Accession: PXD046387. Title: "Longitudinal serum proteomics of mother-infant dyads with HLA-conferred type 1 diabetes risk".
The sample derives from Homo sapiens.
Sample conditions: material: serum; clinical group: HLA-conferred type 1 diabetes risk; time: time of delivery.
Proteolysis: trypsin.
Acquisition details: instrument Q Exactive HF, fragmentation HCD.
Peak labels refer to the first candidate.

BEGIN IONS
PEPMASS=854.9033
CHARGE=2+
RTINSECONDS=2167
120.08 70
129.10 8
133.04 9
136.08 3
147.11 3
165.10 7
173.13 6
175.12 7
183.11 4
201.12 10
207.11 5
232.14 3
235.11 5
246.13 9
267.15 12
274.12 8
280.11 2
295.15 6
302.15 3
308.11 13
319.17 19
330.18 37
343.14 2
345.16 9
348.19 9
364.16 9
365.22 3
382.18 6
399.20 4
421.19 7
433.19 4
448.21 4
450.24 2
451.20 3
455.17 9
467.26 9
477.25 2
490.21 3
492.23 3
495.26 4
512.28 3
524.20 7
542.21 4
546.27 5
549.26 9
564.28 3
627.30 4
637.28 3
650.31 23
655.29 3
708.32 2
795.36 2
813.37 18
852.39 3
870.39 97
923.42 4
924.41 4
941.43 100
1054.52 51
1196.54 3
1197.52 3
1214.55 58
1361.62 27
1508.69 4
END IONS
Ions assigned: immonium F at 120.08 | immonium C(cam) at 133.04 | immonium Y at 136.08 | a2 at 173.13 | y1 at 175.12 | b2-H2O at 183.11 | b2 at 201.12 | internal SF-CO at 207.11 | y2 at 232.14 | internal SF at 235.11 | internal C(+57.02)L-CO at 246.13 | internal FF-CO at 267.15 | internal C(+57.02)L at 274.12 | internal FC(+57.02)-CO at 280.11 | internal FF at 295.15 | y3-NH3 at 302.15 | internal FC(+57.02) at 308.11 | y3 at 319.17 | b3-H2O at 330.18 | internal C(+57.02)LA at 345.16 | b3 at 348.19 | internal SFF-H2O at 364.16 | internal SFF at 382.18 | internal FC(+57.02)L at 421.19 | y4 at 448.21 | internal FFC(+57.02) at 455.17 | a4 at 467.26 | b4-H2O at 477.25 | internal FC(+57.02)LA at 492.23 | b4 at 495.26 | internal SFFC(+57.02) at 542.21 | y5 at 549.26 | a5 at 627.30 | b5-H2O at 637.28 | y6 at 650.31 | b5 at 655.29 | y7-H2O at 795.36 | y7 at 813.37 | y8-H2O at 852.39 | y8 at 870.39 | y9-H2O at 923.42 | y9-NH3 at 924.41 | y9 at 941.43 | y10 at 1054.52 | y11-H2O at 1196.54 | y11-NH3 at 1197.52 | y11 at 1214.55 | y12 at 1361.62 | y13 at 1508.69
Top candidate: LSFFC(+57.02)LAGYTTESGR (firm, 99%)
PTMs: carbamidomethylation on C5
Elemental formula: C76H113N19O24S
Calculated monoisotopic mass: 1707.7927 Da
Explained intensity: 92%
Backbone bonds with an ion: 13 of 14
Protein's organism: Homo sapiens
Residues whose order the peaks leave open: L1-S2